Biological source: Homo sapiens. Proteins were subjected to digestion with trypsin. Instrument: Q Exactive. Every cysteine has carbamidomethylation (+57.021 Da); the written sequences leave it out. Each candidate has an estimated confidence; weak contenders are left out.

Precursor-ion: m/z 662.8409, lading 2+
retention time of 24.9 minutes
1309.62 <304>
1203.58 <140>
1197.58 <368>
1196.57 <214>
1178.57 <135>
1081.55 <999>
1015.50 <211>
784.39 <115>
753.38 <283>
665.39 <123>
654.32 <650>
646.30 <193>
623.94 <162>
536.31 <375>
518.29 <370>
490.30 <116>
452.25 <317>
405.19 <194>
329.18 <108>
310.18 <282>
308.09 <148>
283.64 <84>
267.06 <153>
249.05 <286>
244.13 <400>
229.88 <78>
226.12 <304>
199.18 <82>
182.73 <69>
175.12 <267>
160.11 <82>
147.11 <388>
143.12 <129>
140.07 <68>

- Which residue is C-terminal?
  K (lysine).

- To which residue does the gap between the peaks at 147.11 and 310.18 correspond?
  A residue mass of 163.06, that of tyrosine (Y), matches the observed gap of 163.07.

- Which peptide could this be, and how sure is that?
  KN[Deamidated]TQVVSDAAYK
Certainty: 0.99

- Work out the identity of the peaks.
  147.11: y1; 226.12: b2-H2O; 244.13: b2; 310.18: y2; 329.18: int. TQV; 452.25: y4; 753.38: y7; 1015.50: b10; 1081.55: y10; 1178.57: b11

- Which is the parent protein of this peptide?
  Nebulette (NEBL, O76041), residues 811 to 822.

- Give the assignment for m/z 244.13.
  The m/z 244.13 peak is b2, meaning the first 2 residues (KN), charge 1+.

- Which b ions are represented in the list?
  b2, b10 and b11.

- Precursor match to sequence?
  The m/z should be 662.8408 in theory, so the error is +0.2 ppm.